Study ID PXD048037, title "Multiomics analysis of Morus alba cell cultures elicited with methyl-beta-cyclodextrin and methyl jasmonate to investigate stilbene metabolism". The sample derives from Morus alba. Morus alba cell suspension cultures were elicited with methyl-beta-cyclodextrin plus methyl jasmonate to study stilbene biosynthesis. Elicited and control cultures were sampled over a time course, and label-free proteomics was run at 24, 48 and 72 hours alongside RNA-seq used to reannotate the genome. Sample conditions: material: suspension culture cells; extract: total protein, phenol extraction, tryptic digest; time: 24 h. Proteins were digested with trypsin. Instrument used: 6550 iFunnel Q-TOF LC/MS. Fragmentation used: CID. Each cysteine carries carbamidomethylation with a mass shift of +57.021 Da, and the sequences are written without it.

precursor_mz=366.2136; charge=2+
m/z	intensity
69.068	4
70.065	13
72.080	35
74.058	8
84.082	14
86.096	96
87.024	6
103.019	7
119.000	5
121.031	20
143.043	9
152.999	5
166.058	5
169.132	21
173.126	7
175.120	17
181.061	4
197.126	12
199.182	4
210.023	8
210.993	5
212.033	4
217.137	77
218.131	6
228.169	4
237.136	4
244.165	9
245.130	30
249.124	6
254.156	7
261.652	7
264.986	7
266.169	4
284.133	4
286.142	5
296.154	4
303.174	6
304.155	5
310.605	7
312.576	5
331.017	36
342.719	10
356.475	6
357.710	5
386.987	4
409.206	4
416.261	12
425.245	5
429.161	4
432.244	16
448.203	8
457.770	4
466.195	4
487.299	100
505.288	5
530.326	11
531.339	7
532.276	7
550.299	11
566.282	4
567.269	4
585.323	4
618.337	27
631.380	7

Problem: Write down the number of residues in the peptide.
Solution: Peptide length = 7 residues.

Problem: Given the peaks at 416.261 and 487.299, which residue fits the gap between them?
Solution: Subtraction gives 71.038, which matches the residue mass of alanine (A) (71.037).

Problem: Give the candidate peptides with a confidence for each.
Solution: LMAAAVR - strong, 90%

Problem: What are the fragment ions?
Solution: 487.30 y5 | 86.10 Imm-L/I | 217.14 a2 | 72.08 Imm-V | 245.13 b2 | 618.34 y6 | 175.12 y1 | 416.26 y4

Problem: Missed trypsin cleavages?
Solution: Count: 0.

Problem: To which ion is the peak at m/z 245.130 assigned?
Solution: Ion: b2. m/z: 245.130. Corresponds to the first 2 residues (LM), charge 1+.

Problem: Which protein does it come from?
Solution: transaldolase (L484_019027, W9RGJ1, Morus notabilis), residues 293 to 299.

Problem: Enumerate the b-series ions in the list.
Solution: b2.